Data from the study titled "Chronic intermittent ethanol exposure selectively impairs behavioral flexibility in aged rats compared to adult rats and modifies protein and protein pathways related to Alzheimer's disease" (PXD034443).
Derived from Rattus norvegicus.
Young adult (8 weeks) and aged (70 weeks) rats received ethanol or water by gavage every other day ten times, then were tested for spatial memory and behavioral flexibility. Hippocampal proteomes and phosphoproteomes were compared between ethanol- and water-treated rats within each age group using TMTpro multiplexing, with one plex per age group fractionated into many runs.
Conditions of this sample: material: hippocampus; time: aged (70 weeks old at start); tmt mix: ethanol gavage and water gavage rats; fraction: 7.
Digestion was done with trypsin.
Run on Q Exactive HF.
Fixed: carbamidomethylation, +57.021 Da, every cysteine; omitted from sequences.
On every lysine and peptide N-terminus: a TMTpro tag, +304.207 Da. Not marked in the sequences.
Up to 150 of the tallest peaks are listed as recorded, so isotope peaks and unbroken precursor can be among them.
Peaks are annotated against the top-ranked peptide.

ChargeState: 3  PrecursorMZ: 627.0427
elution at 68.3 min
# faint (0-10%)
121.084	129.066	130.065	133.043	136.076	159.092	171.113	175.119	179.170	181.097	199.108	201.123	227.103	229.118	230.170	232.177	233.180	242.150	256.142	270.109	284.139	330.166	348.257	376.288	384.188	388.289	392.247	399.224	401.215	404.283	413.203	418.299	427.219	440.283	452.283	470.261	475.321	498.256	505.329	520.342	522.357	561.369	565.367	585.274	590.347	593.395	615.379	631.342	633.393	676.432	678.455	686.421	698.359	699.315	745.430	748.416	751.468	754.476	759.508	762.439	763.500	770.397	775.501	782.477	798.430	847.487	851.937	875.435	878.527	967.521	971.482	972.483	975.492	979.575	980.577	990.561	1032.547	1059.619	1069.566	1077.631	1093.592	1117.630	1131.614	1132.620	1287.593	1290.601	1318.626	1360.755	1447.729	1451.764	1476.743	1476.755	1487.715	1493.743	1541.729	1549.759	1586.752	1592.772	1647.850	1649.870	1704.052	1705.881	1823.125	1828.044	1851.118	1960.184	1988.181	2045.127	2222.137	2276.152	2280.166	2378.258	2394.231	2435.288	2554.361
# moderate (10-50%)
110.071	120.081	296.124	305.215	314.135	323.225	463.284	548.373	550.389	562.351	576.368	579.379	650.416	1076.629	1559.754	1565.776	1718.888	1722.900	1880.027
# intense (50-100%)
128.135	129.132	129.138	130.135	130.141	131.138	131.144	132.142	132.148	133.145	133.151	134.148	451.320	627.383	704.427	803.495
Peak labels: 451.320 y1 +K | 579.379 y2 +Q | 650.416 y3 +A | 763.500 y4 +L | 878.527 y5 +D | 979.575 y6 +T | 1076.629 y7 +P | 392.247 b1 +S | 463.284 b2 +A | 576.368 b3 +I | 704.427 b4 +Q | 803.495 b5 +V | 561.369 y2-H2O | 562.351 y2-NH3 | 633.393 y3-NH3 | 686.421 b4-H2O | 548.373 a3 | 676.432 a4 | 775.501 a5 | 171.113 int. PT-CO | 181.097 int. PT-H2O | 199.108 int. PT | 201.123 int. DL-CO | 229.118 int. DL | 242.150 int. IQ | 296.124 int. PTD-H2O | 314.135 int. PTD | 330.166 int. TDL | 413.203 int. VPTD | 427.219 int. PTDL | 498.256 int. PTDLA | 305.215 intact tag | 128.135 tag reporter | 129.132 tag reporter | 129.138 tag reporter | 130.135 tag reporter | 130.141 tag reporter | 131.138 tag reporter | 131.144 tag reporter | 132.142 tag reporter | 132.148 tag reporter | 133.145 tag reporter | 133.151 tag reporter | 134.148 tag reporter | 1077.631 y7 M+1
Possible identities:
  SAIQVPTDLAQK, 0.99
Mods: only the fixed ones | Matched intensity: 72% | Bond coverage: 11 of 11 | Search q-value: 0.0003 | Observed mass: 1878.106 Da | Order taken from the database: none